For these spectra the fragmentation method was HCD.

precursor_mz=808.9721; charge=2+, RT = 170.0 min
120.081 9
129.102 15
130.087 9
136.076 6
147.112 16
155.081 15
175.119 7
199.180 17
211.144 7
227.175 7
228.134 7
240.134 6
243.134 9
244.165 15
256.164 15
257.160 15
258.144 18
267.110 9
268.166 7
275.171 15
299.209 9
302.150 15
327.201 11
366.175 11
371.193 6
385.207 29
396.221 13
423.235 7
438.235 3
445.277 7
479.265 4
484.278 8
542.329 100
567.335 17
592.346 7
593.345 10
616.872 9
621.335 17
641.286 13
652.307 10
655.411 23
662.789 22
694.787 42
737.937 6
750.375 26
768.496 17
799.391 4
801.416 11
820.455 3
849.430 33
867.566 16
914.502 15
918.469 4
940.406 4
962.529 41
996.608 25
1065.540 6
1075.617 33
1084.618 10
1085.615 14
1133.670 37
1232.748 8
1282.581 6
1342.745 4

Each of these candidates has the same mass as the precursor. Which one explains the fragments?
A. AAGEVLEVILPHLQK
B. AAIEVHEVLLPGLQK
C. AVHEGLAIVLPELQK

Candidate B. The counts of b and y ions that match are 3 for A, 20 for B and 3 for C.

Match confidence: 99%
Annotation:
147.112 → y1
275.171 → y2
445.277 → y4
542.329 → y5
655.411 → y6
768.496 → y7
867.566 → y8
996.608 → y9
1133.670 → y10
567.335 → y10++
1232.748 → y11
616.872 → y11++
737.937 → y13++
256.164 → b3
385.207 → b4
484.278 → b5
621.335 → b6
750.375 → b7
962.529 → b9
1075.617 → b10
129.102 → y1-H2O
130.087 → y1-NH3
257.160 → y2-H2O
258.144 → y2-NH3
155.081 → int. PG
199.180 → int. LL-CO
211.144 → int. LP
227.175 → int. LL
243.134 → int. IE
267.110 → int. HE
268.166 → int. LPG
366.175 → int. EVH
396.221 → int. PGLQ
479.265 → int. IEVH